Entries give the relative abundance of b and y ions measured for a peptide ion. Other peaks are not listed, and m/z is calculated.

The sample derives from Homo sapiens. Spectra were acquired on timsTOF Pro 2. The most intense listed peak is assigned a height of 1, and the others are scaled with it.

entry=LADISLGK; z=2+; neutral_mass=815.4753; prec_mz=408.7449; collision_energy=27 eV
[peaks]
300.155|0.140 b3
317.218|0.068 y3
404.250|0.210 y4
413.239|0.093 b4
500.271|0.082 b5
517.334|0.100 y5
632.361|0.263 y6
703.398|1.000 y7
//

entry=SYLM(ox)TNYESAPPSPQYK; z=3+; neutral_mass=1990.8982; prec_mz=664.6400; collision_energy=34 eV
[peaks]
251.103|0.146 b2
364.187|0.224 b3
408.716|0.997 y7^2
438.235|0.211 y3
511.222|0.289 b4
535.287|0.398 y4
612.270|0.112 b5
622.320|0.218 y5
633.804|0.208 y11^2
719.372|0.633 y6
726.313|0.071 b6
741.349|0.248 y13^2
816.425|1.000 y7
887.462|0.527 y8
889.376|0.173 b7
974.494|0.170 y9
1018.419|0.170 b8
1103.537|0.248 y10
1105.451|0.228 b9
1176.488|0.139 b10
1457.625|0.129 b13
//

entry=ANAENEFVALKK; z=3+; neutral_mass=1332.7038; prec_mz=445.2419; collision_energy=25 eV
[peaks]
275.208|0.611 y2
386.167|0.173 b4
388.292|0.616 y3
459.329|0.465 y4
474.779|0.514 y8^2
500.210|0.281 b5
558.397|0.519 y5
574.819|1.000 y10^2
629.253|0.297 b6
631.841|0.416 y11^2
705.466|0.400 y6
776.321|0.324 b7
834.508|0.184 y7
948.551|0.059 y8
1077.594|0.243 y9
//

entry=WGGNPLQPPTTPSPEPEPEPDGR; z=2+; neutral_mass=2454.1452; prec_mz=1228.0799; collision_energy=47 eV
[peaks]
625.309|0.190 b6
753.368|0.638 b7
850.421|0.965 b8
896.411|0.569 y8
1149.569|1.000 b11
1306.591|0.569 y12
//

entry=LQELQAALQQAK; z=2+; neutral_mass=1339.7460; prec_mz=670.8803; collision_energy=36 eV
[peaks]
371.193|1.000 b3
474.267|0.305 y4
484.277|0.310 b4
587.351|0.374 y5
658.388|0.150 y6
683.372|0.433 b6
729.425|0.150 y7
754.409|0.283 b7
857.484|0.208 y8
867.493|0.134 b8
970.568|0.112 y9
995.552|0.321 b9
1099.611|0.230 y10
//

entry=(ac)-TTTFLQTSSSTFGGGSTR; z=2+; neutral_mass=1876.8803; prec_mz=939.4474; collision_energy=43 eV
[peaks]
346.161|0.648 b3
420.220|0.467 y4
477.242|0.539 y5
493.229|0.341 b4
534.263|1.000 y6
606.313|0.192 b5
681.331|0.412 y7
734.372|0.494 b6
782.379|0.154 y8
835.420|0.489 b7
869.411|0.308 y9
922.452|0.253 b8
956.443|0.571 y10
1009.484|0.148 b9
1043.475|0.467 y11
1144.523|0.725 y12
1272.582|0.522 y13
1385.666|0.121 y14
1515.696|0.060 b15
//

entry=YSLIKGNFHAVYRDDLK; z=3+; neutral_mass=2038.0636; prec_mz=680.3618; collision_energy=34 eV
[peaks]
251.103|0.446 b2
260.197|0.389 y2
364.187|0.509 b3
375.224|0.394 y3
477.271|0.332 b4
490.251|0.463 y4
530.782|0.514 b9^2
558.793|0.606 y9^2
566.301|0.560 b10^2
605.366|0.377 b5
646.352|0.377 y5
662.387|0.137 b6
689.349|0.137 y11^2
697.367|0.274 b12^2
717.860|1.000 y12^2
776.430|0.383 b7
781.907|0.897 y13^2
809.415|0.531 y6
832.931|0.309 b14^2
838.449|0.686 y14^2
890.444|0.434 b15^2
894.991|0.428 y15^2
908.484|0.400 y7
923.499|0.211 b8
938.507|0.674 y16^2
946.986|0.286 b16^2
979.521|0.251 y8
1116.580|0.366 y9
1131.595|0.366 b10
1230.663|0.234 b11
1377.691|0.400 y11
1434.712|0.131 y12
//

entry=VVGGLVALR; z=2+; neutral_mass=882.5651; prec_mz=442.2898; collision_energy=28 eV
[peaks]
288.203|0.126 y2
359.240|0.071 y3
426.271|0.265 b5
458.309|0.333 y4
571.393|0.195 y5
596.377|0.100 b7
628.414|0.209 y6
685.436|1.000 y7
784.504|0.411 y8
//

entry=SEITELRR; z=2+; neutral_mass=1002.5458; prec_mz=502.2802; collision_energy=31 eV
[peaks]
217.082|0.215 b2
330.166|0.193 b3
331.220|0.090 y2
431.214|0.179 b4
444.304|0.333 y3
560.256|0.079 b5
573.347|0.337 y4
673.340|0.043 b6
674.394|1.000 y5
787.478|0.366 y6
829.441|0.394 b7
916.521|0.041 y7
//

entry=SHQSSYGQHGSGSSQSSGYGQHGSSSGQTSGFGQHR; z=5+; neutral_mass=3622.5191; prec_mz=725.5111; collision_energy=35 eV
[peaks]
225.098|0.597 b2
353.157|0.472 b3
394.694|0.507 y7^2
438.186|0.681 b8^2
440.236|0.368 y3
497.258|0.639 y4
506.715|0.465 b9^2
509.247|0.493 y9^2
527.221|0.361 b5
537.757|0.681 y10^2
581.273|0.507 y11^2
607.253|0.736 b12^2
644.326|0.340 y5
650.769|0.090 b13^2
694.285|0.458 b14^2
701.348|0.326 y6
747.306|0.410 b7
758.314|0.417 b15^2
765.346|0.424 y15^2
788.380|1.000 y7
801.830|0.556 b16^2
829.375|0.299 y16^2
857.886|0.618 y17^2
873.857|0.382 b18^2
875.364|0.229 b8
889.427|0.500 y8
967.928|0.396 y19^2
1011.444|0.319 y20^2
1012.423|0.715 b9
1054.960|0.250 y21^2
1304.027|0.076 b27^2
//

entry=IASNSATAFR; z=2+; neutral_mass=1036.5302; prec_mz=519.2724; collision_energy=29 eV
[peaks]
272.160|0.066 b3
322.187|0.040 y2
386.203|0.081 b4
393.224|0.096 y3
473.235|0.087 b5
494.272|0.198 y4
565.309|0.302 y5
652.341|0.592 y6
766.384|0.385 y7
853.416|1.000 y8
863.426|0.069 b9
924.453|0.708 y9
//

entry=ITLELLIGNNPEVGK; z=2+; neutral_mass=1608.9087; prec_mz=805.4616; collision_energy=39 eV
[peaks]
303.203|0.283 y3
457.266|0.429 b4
529.298|0.271 y5
570.350|0.150 b5
643.341|0.103 y6
683.434|0.476 b6
757.384|0.253 y7
796.518|0.249 b7
814.405|0.936 y8
853.539|0.185 b8
927.489|1.000 y9
967.582|0.103 b9
1040.573|0.202 y10
1081.625|0.279 b10
1153.658|0.258 y11
1178.678|0.103 b11
1282.700|0.189 y12
1406.789|0.451 b13
1496.832|0.167 y14
//

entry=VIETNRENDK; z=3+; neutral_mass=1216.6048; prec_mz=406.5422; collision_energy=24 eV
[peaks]
262.140|0.400 y2
376.183|0.470 y3
388.188|0.260 y6^2
438.712|0.524 y7^2
503.233|1.000 y8^2
505.225|0.281 y4
559.775|0.838 y9^2
661.326|0.281 y5
775.369|0.373 y6
876.417|0.351 y7
1005.460|0.406 y8
//